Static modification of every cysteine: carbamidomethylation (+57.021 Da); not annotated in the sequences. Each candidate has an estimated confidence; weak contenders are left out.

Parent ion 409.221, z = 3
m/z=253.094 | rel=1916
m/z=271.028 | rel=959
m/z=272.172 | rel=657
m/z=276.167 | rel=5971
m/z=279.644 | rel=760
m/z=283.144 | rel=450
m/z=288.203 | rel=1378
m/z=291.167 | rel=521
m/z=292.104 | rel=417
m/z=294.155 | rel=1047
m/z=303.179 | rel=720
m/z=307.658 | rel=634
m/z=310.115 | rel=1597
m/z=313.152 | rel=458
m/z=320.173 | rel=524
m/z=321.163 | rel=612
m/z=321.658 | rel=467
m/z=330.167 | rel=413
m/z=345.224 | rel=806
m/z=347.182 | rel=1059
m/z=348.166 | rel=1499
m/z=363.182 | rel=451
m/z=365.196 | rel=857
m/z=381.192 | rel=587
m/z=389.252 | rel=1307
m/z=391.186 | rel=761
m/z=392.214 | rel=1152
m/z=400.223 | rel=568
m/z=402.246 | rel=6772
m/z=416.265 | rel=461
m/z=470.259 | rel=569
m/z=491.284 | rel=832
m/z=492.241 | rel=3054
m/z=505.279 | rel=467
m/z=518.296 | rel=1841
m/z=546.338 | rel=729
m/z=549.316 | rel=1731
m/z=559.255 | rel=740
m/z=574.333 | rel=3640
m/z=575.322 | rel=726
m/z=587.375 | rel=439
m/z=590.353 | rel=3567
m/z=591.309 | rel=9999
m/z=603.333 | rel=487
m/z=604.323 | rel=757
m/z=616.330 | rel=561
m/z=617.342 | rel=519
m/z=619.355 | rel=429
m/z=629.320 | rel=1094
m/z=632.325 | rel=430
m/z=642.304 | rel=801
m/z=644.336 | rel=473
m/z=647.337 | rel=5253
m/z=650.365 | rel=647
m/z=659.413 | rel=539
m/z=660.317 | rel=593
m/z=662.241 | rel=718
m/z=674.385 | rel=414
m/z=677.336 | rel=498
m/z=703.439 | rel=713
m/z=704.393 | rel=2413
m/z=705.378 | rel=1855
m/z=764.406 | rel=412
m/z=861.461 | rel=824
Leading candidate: QVHPNTFGVAR (near certain, 99%)
Elemental formula: C54H84N18O15
Matched intensity: 21%
Stretches of unproven order: Q1-H3, V9-R11
Labelled peaks:
m/z=253.094 | rel=1916 | ion=n/a
m/z=271.028 | rel=959 | ion=n/a
m/z=272.172 | rel=657 | ion=n/a
m/z=276.167 | rel=5971 | ion=n/a
m/z=279.644 | rel=760 | ion=b_5-H2O++
m/z=283.144 | rel=450 | ion=n/a
m/z=288.203 | rel=1378 | ion=n/a
m/z=291.167 | rel=521 | ion=n/a
m/z=292.104 | rel=417 | ion=n/a
m/z=294.155 | rel=1047 | ion=n/a
m/z=303.179 | rel=720 | ion=n/a
m/z=307.658 | rel=634 | ion=n/a
m/z=310.115 | rel=1597 | ion=n/a
m/z=313.152 | rel=458 | ion=int. PNT
m/z=320.173 | rel=524 | ion=n/a
m/z=321.163 | rel=612 | ion=n/a
m/z=321.658 | rel=467 | ion=n/a
m/z=330.167 | rel=413 | ion=b_6-H2O++
m/z=345.224 | rel=806 | ion=y_3
m/z=347.182 | rel=1059 | ion=b_3-H2O
m/z=348.166 | rel=1499 | ion=b_3-NH3
m/z=363.182 | rel=451 | ion=n/a
m/z=365.196 | rel=857 | ion=b_3
m/z=381.192 | rel=587 | ion=n/a
m/z=389.252 | rel=1307 | ion=n/a
m/z=391.186 | rel=761 | ion=n/a
m/z=392.214 | rel=1152 | ion=n/a
m/z=400.223 | rel=568 | ion=n/a
m/z=402.246 | rel=6772 | ion=y_4
m/z=416.265 | rel=461 | ion=n/a
m/z=470.259 | rel=569 | ion=n/a
m/z=491.284 | rel=832 | ion=n/a
m/z=492.241 | rel=3054 | ion=n/a
m/z=505.279 | rel=467 | ion=n/a
m/z=518.296 | rel=1841 | ion=n/a
m/z=546.338 | rel=729 | ion=n/a
m/z=549.316 | rel=1731 | ion=y_5
m/z=559.255 | rel=740 | ion=b_5-NH3
m/z=574.333 | rel=3640 | ion=n/a
m/z=575.322 | rel=726 | ion=n/a
m/z=587.375 | rel=439 | ion=n/a
m/z=590.353 | rel=3567 | ion=n/a
m/z=591.309 | rel=9999 | ion=n/a
m/z=603.333 | rel=487 | ion=n/a
m/z=604.323 | rel=757 | ion=n/a
m/z=616.330 | rel=561 | ion=n/a
m/z=617.342 | rel=519 | ion=n/a
m/z=619.355 | rel=429 | ion=n/a
m/z=629.320 | rel=1094 | ion=n/a
m/z=632.325 | rel=430 | ion=n/a
m/z=642.304 | rel=801 | ion=n/a
m/z=644.336 | rel=473 | ion=n/a
m/z=647.337 | rel=5253 | ion=n/a
m/z=650.365 | rel=647 | ion=y_6
m/z=659.413 | rel=539 | ion=n/a
m/z=660.317 | rel=593 | ion=b_6-NH3
m/z=662.241 | rel=718 | ion=n/a
m/z=674.385 | rel=414 | ion=n/a
m/z=677.336 | rel=498 | ion=b_6
m/z=703.439 | rel=713 | ion=n/a
m/z=704.393 | rel=2413 | ion=n/a
m/z=705.378 | rel=1855 | ion=n/a
m/z=764.406 | rel=412 | ion=y_7
m/z=861.461 | rel=824 | ion=y_8

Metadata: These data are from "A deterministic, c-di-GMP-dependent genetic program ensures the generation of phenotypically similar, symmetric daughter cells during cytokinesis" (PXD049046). The specimen is from Myxococcus xanthus. Sample conditions: material: cells; treatment: biotin 100 µM and cephalexin 35 µg/ml; time: 4 h; medium: 1% CTT liquid medium; extract: streptavidin enrichment of biotinylated proteins, on-bead tryptic digest. The peptides come from proteins digested with trypsin. MS/MS on Orbitrap Exploris 480, fragmentation by HCD.